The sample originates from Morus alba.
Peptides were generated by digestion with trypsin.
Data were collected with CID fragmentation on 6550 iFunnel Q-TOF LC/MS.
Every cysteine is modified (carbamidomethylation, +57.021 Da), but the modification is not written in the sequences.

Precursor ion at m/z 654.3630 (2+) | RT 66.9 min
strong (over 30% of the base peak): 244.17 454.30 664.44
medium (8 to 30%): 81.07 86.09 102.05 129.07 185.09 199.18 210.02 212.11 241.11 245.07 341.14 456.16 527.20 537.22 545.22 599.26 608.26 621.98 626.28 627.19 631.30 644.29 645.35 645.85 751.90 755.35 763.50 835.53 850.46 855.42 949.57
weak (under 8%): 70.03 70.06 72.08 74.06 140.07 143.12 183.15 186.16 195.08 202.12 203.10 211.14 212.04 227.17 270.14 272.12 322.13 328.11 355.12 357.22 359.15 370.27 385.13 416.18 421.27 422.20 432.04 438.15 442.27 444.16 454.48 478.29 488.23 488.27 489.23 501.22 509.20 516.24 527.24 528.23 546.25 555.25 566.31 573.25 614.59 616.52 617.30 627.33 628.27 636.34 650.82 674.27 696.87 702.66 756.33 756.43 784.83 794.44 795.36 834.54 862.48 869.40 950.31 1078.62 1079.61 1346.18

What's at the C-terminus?
Lysine (K)

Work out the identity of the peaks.
mz,ion
244.17,y2
454.30,y4
664.44,y6
763.50,y7
834.54,y8
949.57,y9
1078.62,y10
359.15,b4
545.22,b6
644.29,b7
212.11,b3-H2O
341.14,b4-H2O
456.16,b5-H2O
527.20,b6-H2O
626.28,b7-H2O
202.12,a3
645.35,p-H2O 2+
645.85,p-NH3 2+
70.06,immonium P
72.08,immonium V
74.06,immonium T
86.09,immonium L/I

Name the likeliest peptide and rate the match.
GATEDAVPIPLPK, secure

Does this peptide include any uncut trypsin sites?
None present.

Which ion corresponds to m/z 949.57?
That peak, m/z 949.57, is y9: the last 9 residues (DAVPIPLPK), charge 1+.